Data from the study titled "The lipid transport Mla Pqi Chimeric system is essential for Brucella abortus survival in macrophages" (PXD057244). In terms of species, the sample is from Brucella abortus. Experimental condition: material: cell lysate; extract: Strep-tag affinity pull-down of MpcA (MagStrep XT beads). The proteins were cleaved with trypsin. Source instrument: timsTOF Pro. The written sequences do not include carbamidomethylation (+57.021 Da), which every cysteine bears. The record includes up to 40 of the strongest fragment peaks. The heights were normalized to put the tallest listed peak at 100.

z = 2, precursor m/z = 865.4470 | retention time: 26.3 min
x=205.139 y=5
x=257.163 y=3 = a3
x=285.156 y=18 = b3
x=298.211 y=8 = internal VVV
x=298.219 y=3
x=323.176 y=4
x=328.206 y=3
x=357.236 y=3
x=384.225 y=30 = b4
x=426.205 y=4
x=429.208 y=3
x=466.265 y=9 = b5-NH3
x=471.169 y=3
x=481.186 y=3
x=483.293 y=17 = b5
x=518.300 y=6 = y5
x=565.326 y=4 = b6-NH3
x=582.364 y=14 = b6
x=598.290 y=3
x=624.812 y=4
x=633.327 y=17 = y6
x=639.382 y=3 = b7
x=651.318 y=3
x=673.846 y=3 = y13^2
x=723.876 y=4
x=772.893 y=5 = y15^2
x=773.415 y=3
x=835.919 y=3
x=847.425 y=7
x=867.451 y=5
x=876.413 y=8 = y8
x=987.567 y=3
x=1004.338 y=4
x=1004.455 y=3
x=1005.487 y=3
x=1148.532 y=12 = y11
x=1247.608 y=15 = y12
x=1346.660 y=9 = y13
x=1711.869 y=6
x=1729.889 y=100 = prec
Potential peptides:
- ANVVVVGSQWGDEGKGK (confidence 99%)
Formula: C75H120N22O25
Precursor error: -0.0 ppm
Share of listed intensity explained: 78%
Backbone bonds with an ion: 9 of 16
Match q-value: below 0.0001
Species: Brucella abortus